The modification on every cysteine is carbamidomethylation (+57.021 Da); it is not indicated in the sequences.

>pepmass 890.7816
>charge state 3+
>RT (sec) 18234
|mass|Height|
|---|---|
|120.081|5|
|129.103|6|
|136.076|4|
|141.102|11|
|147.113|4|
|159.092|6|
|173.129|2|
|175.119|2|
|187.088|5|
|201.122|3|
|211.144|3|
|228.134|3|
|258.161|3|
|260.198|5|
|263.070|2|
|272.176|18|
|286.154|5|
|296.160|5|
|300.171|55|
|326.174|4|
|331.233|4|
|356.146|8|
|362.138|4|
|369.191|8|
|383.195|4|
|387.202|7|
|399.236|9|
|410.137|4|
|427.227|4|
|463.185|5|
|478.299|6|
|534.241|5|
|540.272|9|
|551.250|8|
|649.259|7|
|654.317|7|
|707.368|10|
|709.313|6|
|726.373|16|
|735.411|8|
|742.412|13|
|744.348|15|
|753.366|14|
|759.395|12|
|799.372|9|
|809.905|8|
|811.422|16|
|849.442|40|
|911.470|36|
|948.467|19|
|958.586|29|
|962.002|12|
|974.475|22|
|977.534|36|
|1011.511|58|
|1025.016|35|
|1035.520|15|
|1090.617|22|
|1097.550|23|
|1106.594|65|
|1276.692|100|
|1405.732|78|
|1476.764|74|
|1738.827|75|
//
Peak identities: y1 (147.11); y2 (260.20); y3 (331.23); y4 (478.30); y6 (735.41); y7 (849.44); y8 (977.53); y9 (1090.62); y11 (1276.69); y12 (1405.73); y13 (1476.76); b2 (300.17); b3 (399.24); y1-H2O (129.10); a2 (272.18); internal TV-CO (173.13); internal TV (201.12); internal WV-CO (258.16); internal M[Oxidation]D (263.07); internal WV (286.15); internal VM[Oxidation]D (362.14); internal VWT-H2O (369.19); internal VWT (387.20); internal M[Oxidation]DF (410.14); internal TVM[Oxidation]D (463.19); internal WTVM[Oxidation] (534.24); imm F (120.08); imm W (159.09)
Possible peptides:
1. IWVWTVM[Oxidation]DFAEGELKNEQFALK - 98%
Mods: oxidation on M7
Calculated monoisotopic mass: 2669.3200 Da
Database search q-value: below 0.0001
Source protein: Putative ran binding family protein 1 (BN1205_014550, A0A0F7UTQ6)
Species: Toxoplasma gondii
Measured neutral mass: 2669.323 Da

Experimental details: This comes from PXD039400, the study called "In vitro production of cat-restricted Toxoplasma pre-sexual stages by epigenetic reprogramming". Species listed for the study: Homo sapiens and Toxoplasma gondii RH. Peptides were produced with trypsin as the protease. Which instrument? Q Exactive HF.